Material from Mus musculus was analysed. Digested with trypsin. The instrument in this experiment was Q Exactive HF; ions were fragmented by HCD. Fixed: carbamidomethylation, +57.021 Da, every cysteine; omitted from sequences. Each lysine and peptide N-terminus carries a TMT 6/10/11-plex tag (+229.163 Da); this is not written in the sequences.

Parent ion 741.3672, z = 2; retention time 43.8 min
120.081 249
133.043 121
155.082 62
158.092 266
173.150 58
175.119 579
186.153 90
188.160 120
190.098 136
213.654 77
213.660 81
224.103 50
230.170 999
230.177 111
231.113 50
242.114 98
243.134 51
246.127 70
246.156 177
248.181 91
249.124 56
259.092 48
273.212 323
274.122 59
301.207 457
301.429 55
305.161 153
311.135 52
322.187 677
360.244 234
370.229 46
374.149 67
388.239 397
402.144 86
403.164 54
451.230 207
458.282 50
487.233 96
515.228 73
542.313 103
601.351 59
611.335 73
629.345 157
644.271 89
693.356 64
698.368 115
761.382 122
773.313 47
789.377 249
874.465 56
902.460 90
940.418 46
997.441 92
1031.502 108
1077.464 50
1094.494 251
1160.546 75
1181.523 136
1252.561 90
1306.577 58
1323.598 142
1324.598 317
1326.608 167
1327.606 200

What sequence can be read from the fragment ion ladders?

Since the precursor at m/z 741.3672 has charge 2+, its neutral mass is 1480.720 Da.

y series, C-terminal residue first, counted from water plus a proton (19.018):
y1 175.119: +156.101 = R
y2 322.187: +147.068 = F
y3 451.230: +129.043 = E
y5 693.356: +242.126 = tentatively E + L/I, order unknown
y7 940.418: +247.062 = tentatively C(+57.02) + S, order unknown
y8 997.441: +57.023 = G
y9 1094.494: +97.053 = P
y10 1181.523: +87.029 = S
Last y -> MH+ (whole peptide): 300.20 = A with the terminal +229.16

b fragments, read from the N-terminus, starting with one proton (1.007):
b1 301.207: +300.200 = A with the terminal +229.16
b2 388.239: +87.032 = S
b4 542.313: +154.074 = tentatively G + P, order unknown
b5 629.345: +87.032 = S
b6 789.377: +160.032 = C(+57.02)
b7 902.460: +113.083 = L/I
b8 1031.502: +129.042 = E
b9 1160.546: +129.044 = E
Between the last b ion and the whole peptide (MH+ - H2O): 303.17 = tentatively F + R, order unknown

We match the spectrum to ASPGSCLEEFR, calculated mass 1480.718 Da. Caveat: nothing in these steps tells L from I.

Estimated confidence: 0.99
Identified fragments:
F immonium	120.08
C(cam) immonium	133.04
internal PG	155.08
y1-NH3	158.09
y1	175.12
internal SPG-H2O	224.10
intact tag	230.17
internal SPG	242.11
internal LE	243.13
internal CL-CO	246.13
internal EE	259.09
a1	273.21
internal CL	274.12
b1	301.21
y2-NH3	305.16
y2	322.19
a2	360.24
b2-H2O	370.23
b2	388.24
internal PGSC	402.14
internal CLE	403.16
y3	451.23
internal PGSCL	515.23
b4	542.31
a5	601.35
b5-H2O	611.34
b5	629.35
internal PGSCLE	644.27
y5	693.36
a6	761.38
b6	789.38
a7	874.47
b7	902.46
y7	940.42
y8	997.44
b8	1031.50
y9-NH3	1077.46
y9	1094.49
b9	1160.55
y10	1181.52